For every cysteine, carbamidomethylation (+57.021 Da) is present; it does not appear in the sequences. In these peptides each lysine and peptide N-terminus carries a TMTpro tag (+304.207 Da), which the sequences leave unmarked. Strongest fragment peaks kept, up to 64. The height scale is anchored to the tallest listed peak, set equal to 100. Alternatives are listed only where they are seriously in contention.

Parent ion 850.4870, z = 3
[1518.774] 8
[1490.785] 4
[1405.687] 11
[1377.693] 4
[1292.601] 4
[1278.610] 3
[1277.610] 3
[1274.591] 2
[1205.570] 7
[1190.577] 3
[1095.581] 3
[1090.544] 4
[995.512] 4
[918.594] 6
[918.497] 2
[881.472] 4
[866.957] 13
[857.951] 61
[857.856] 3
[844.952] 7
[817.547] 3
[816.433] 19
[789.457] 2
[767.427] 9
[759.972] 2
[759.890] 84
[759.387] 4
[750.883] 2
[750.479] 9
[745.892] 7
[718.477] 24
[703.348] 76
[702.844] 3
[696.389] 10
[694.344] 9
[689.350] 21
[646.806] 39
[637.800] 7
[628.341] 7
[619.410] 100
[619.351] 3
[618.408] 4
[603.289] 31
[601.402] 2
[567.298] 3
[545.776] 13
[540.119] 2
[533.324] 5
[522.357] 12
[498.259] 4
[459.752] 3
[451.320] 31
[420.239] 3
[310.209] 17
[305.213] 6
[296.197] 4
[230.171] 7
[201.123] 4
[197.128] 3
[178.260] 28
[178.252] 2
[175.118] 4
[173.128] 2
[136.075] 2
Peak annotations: y1 +K (451.320) | y2 +A (522.357) | y3 +P (619.410) | y3(2+) (310.209) | y4 +V (718.477) | y5 +V (817.547) | y6 +T (918.594) | b4 (789.457) | b5 +E (918.497) | b5(2+) (459.752) | b7 +GD (1090.544) | b7(2+) (545.776) | b8 +D (1205.570) | b8(2+) (603.289) | b9 +S (1292.601) | b9(2+) (646.806) | b10 +L (1405.687) | b10(2+) (703.348) | b11 +L (1518.774) | b11(2+) (759.890) | b12(2+) +I (816.433) | b13(2+) +T (866.957) | y3-18 (601.402) | b9-18 (1274.591) | b9-18(2+) (637.800) | b10-18(2+) (694.344) | b11-18(2+) (750.883) | b13-18(2+) (857.951) | a10 (1377.693) | a11 (1490.785) | int. SL-28 (173.128) | int. VP (197.128) | int. SL (201.123) | int. VVP (296.197) | cleaved tag (305.213)
Peptide: RAEQEGDDSLLITVVPAK (confidence 99%)
Modified residues: only the fixed ones
Error: +1.3 ppm
Bond coverage: 13 of 17
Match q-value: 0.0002
Source protein: Nexilin (Nexn, G4W8R3)
Position in protein: 146-163
Species: Mus musculus
Precursor neutral mass: 2548.439 Da
Probable co-eluting peptide: DLYANNVLSGGTTM[Oxidation]YPGIADR [z=3] - y1 (175.118) | b2 (533.324) | y6 (628.341) | b3 (696.389) | b4 (767.427) | b5 (881.472) | b6 (995.512)

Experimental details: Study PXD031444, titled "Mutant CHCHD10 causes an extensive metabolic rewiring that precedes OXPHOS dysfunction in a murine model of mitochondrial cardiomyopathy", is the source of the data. The specimen is from Mus musculus. The sample: material: heart. The sample was digested using trypsin. Acquisition details: instrument Orbitrap Fusion Lumos, fragmentation HCD.